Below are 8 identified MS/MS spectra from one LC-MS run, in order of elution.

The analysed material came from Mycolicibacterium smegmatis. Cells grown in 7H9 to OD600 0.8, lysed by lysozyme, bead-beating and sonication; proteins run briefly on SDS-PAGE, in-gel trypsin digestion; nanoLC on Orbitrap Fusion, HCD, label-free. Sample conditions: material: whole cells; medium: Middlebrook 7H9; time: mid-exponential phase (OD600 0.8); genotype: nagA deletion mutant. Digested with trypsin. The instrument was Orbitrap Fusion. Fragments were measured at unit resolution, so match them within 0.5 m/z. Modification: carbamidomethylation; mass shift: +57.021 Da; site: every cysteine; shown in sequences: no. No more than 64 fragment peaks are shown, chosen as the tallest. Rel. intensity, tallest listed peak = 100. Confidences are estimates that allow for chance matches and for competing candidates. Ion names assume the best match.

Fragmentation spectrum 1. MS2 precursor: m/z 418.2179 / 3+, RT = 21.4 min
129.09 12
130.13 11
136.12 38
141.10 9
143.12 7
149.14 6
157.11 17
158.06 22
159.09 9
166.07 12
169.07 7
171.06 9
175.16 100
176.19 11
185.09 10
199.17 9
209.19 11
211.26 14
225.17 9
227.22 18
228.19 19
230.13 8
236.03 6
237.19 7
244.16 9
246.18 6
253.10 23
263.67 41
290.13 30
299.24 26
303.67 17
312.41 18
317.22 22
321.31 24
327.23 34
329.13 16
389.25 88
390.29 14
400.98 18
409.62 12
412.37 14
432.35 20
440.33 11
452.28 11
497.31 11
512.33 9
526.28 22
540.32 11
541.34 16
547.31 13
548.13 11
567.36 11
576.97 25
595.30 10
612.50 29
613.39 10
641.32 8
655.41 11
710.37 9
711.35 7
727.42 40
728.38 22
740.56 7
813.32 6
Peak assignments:
  175.16 y1 +R
  290.13 y2 +D
  389.25 y3 +V
  526.28 y4 +H
  263.67 y4++
  641.32 y5 +D
  321.31 y5++
  813.32 y7 +GD
  228.19 b2 +RA
  327.23 b3 +V
  440.33 b4 +L
  497.31 b5 +G
  727.42 b7 +DD
  157.11 y1-H2O
  299.24 a3
  390.29 y3 isotope
  728.38 b7 isotope
Best candidate: RAVLGDDHVDR [0.99]

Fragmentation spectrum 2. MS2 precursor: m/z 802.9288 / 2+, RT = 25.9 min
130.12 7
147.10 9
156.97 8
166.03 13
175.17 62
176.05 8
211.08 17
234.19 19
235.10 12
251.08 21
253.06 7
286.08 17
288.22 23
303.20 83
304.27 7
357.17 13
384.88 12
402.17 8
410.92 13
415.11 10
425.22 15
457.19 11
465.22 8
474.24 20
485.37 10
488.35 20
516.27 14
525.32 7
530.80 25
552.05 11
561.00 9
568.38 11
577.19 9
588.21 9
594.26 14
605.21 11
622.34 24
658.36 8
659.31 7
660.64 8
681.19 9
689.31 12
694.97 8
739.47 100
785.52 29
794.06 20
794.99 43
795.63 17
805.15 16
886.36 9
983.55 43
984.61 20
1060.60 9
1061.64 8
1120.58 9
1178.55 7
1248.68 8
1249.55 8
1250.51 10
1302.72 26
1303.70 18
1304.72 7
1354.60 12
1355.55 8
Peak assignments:
  175.17 y1 +R
  303.20 y2 +Q
  658.36 y5 +LIE
  983.55 y8 +PEV
  1120.58 y9 +H
  561.00 y9++
  1248.68 y10 +Q
  689.31 y11++ +E
  357.17 b3 +ARE
  485.37 b4 +Q
  622.34 b5 +H
  474.24 b8++ +PEV
  1060.60 b9 +L
  530.80 b9++
  1302.72 b11 +IE
  286.08 y2-NH3
  739.47 y6-H2O
  211.08 b2-NH3
  605.21 b5-NH3
  457.19 a4
  594.26 a5
  794.06 parent-H2O++
  984.61 y8 isotope
  1061.64 b9 isotope
  1249.55 y10 isotope
  1303.70 b11 isotope
Best candidate: AREQHPEVLIEQR [0.99]

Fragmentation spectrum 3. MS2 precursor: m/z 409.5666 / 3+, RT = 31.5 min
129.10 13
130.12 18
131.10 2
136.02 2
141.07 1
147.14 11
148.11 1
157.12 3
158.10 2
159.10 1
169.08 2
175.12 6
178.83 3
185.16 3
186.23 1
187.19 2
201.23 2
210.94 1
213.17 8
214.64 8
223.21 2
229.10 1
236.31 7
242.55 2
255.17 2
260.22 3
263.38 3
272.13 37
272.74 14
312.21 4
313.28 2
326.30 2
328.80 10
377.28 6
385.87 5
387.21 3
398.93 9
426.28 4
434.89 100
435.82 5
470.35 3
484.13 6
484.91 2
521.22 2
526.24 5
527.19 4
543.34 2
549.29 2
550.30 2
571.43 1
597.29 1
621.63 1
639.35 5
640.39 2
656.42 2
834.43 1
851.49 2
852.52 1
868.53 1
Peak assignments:
  147.14 y1 +K
  260.22 y2 +L
  157.12 b2++ +RR
  214.64 b3++ +D
  543.34 b4 +D
  272.13 b4++
  328.80 b5++ +L
  377.28 b6++ +P
  434.89 b7++ +D
  130.12 y1-NH3
  526.24 b4-NH3
  639.35 b5-NH3
  129.10 a1 or y1-H2O
  640.39 b5-NH3 isotope
Best candidate: RRDDLPDVLK [0.99]

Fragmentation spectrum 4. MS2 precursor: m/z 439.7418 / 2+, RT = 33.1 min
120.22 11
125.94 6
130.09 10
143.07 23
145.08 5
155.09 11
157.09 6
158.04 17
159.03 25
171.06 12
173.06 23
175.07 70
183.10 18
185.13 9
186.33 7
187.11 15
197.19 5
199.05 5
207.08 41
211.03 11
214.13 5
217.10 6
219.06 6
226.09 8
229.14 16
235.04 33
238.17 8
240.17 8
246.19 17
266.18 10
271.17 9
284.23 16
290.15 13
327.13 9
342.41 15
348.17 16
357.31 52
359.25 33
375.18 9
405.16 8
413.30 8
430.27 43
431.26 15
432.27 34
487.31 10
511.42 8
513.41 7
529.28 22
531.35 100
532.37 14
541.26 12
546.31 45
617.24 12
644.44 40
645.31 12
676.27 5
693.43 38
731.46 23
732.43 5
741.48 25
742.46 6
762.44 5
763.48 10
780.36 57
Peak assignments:
  175.07 y1 +R
  246.19 y2 +A
  359.25 y3 +L
  430.27 y4 +A
  531.35 y5 +T
  266.18 y5++
  644.44 y6 +L
  731.46 y7 +S
  235.04 b2 +M(ox)S
  348.17 b3 +L
  157.09 y1-H2O
  229.14 y2-NH3
  413.30 y4-NH3
  513.41 y5-H2O
  217.10 b2-H2O
  207.08 a2
  532.37 y5 isotope
  645.31 y6 isotope
  732.43 y7 isotope
Best candidate: M(ox)SLTALAR [0.99]

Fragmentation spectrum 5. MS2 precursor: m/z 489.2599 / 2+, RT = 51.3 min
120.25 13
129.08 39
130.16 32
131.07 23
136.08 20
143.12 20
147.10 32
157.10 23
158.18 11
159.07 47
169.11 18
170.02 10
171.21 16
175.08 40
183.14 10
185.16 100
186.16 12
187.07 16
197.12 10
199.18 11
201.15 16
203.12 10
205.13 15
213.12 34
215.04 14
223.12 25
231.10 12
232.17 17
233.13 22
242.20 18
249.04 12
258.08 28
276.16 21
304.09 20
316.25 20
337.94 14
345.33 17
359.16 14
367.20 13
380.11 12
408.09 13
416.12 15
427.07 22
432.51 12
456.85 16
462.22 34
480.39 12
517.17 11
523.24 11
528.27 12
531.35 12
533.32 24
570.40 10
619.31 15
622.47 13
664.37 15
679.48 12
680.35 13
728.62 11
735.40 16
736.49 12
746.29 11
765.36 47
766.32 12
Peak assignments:
  147.10 y1 +K
  276.16 y2 +E
  462.22 y3 +W
  533.32 y4 +A
  664.37 y5 +M
  765.36 y6 +T
  213.12 b2 +VL
  129.08 y1-H2O
  185.16 a2
  480.39 parent-H2O++
  159.07 W immonium
  766.32 y6 isotope
Best candidate: VLTMAWEK [0.99]

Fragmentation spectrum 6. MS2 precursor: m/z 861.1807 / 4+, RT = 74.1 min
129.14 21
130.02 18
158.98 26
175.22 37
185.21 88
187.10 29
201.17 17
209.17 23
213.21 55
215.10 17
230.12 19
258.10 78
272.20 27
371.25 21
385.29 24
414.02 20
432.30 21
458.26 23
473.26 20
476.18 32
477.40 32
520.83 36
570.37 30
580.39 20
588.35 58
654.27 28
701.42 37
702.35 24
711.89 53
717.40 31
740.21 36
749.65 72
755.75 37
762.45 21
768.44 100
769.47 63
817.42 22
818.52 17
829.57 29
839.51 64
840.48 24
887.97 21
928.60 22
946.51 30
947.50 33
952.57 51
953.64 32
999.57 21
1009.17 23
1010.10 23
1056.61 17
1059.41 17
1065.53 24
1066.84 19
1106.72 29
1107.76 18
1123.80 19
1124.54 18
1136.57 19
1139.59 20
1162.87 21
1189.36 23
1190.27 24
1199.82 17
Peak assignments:
  175.22 y1 +R
  272.20 y2 +P
  458.26 y3 +W
  768.44 y6 +PNV
  839.51 y7 +A
  952.57 y8 +L
  1065.53 y9 +L
  209.17 b2 +HA
  580.39 b5 +EEL
  717.40 b6 +H
  520.83 b9++ +HAD
  1139.59 b10 +V
  570.37 b10++
  711.89 b19+++
  1123.80 b20++ +I
  749.65 b20+++
  1189.36 b21++ +M
  769.47 y6 isotope
  840.48 y7 isotope
  953.64 y8 isotope
Best candidate: HAEELHHADVPDKPQSPDEIMLLAPNVWPR [0.99]

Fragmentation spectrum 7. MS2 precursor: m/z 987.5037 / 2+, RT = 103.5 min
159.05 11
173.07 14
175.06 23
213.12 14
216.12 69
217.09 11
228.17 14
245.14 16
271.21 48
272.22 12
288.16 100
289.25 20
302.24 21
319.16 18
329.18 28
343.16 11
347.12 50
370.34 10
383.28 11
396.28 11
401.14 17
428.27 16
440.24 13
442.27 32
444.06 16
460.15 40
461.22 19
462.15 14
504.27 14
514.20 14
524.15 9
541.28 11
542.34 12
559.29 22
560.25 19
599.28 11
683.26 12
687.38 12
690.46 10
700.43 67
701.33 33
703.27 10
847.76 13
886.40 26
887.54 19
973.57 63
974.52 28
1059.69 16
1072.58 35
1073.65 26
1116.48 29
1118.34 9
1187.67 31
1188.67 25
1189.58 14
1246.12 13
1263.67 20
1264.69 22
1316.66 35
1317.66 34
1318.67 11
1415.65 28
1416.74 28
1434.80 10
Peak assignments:
  175.06 y1 +R
  288.16 y2 +L
  504.27 y4 +TD
  700.43 y6 +PV
  886.40 y7 +W
  973.57 y8 +S
  1072.58 y9 +V
  1187.67 y10 +D
  1316.66 y11 +E
  1415.65 y12 +V
  216.12 b3 +SAG
  347.12 b4 +M
  460.15 b5 +I
  559.29 b6 +V
  271.21 y2-NH3
  329.18 b4-H2O
  442.27 b5-H2O
  541.28 b6-H2O
  319.16 a4
  701.33 y6 isotope
  887.54 y7 isotope
  974.52 y8 isotope
  1073.65 y9 isotope
  1188.67 y10 isotope
  1317.66 y11 isotope
  1416.74 y12 isotope
Best candidate: SAGMIVVEDVSWPVTDLR [0.99]

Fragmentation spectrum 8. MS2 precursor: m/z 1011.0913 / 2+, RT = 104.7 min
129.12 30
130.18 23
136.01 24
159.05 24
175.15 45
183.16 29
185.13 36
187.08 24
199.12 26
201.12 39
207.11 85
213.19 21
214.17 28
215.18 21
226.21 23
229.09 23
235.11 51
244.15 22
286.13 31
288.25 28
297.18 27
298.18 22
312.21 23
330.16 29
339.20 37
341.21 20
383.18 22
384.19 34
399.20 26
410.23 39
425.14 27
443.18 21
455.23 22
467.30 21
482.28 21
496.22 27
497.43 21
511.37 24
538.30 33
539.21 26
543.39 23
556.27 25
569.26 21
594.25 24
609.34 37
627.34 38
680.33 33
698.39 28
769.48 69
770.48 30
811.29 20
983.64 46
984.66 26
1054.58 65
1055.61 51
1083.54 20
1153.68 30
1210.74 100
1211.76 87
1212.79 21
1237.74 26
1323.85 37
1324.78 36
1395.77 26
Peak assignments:
  175.15 y1 +R
  288.25 y2 +L
  543.39 y5 +ALA
  769.48 y7 +PE
  983.64 y9 +TI
  1054.58 y10 +A
  1153.68 y11 +V
  1210.74 y12 +G
  1323.85 y13 +L
  286.13 b3 +TAL
  556.27 b7
  627.34 b8 +A
  698.39 b9 +A
  341.21 y3-H2O
  455.23 y4-NH3
  339.20 b4-H2O
  410.23 b5-H2O
  467.30 b6-H2O
  538.30 b7-H2O
  609.34 b8-H2O
  680.33 b9-H2O
  770.48 y7 isotope
  984.66 y9 isotope
  1055.61 y10 isotope
  1211.76 y12 isotope
  1324.78 y13 isotope
Best candidate: TALAAGAAALGVATIPEALALR [0.99]